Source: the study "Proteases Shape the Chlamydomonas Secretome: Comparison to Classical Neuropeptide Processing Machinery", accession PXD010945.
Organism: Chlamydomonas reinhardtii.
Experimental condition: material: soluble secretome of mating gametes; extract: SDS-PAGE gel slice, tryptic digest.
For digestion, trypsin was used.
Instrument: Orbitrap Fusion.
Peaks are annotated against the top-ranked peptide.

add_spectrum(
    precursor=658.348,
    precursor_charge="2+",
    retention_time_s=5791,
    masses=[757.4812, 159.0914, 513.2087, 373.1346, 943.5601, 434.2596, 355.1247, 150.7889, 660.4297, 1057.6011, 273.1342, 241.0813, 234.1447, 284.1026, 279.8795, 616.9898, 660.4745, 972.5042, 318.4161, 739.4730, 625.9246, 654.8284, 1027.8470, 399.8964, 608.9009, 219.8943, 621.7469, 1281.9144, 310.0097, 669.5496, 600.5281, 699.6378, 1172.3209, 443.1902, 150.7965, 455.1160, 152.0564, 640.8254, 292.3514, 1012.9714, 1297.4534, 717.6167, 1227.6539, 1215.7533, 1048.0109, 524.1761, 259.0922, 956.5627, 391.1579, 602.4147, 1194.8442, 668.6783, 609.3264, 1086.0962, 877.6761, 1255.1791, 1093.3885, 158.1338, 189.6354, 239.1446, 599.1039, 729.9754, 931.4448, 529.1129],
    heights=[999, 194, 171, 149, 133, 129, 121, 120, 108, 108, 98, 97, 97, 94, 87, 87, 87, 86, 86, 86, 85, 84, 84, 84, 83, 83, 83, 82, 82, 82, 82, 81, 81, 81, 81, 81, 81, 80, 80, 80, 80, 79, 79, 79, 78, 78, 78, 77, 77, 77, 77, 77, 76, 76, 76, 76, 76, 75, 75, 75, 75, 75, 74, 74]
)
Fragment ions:
y2+ +SK 234.1447
y4+ +TV 434.2596
y6+ +LL 660.4297
y7+ +P 757.4812
y8+ +W 943.5601
y9+ +N 1057.6011
b2+ +EE 259.0922
b3+ +N 373.1346
y7-H2O+ 739.4730
b2-H2O+ 241.0813
b3-H2O+ 355.1247
immonium W 159.0914
Peptide call: EENWPLLTVSK
Probability correct: 99%
Chemical formula: C60H94N14O19; Calculated monoisotopic mass: 1314.6820 Da; Share of listed intensity explained: 35%; Backbone bonds with an ion: 6 of 10; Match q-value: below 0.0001; Species: Chlamydomonas reinhardtii; Neutral mass: 1314.681 Da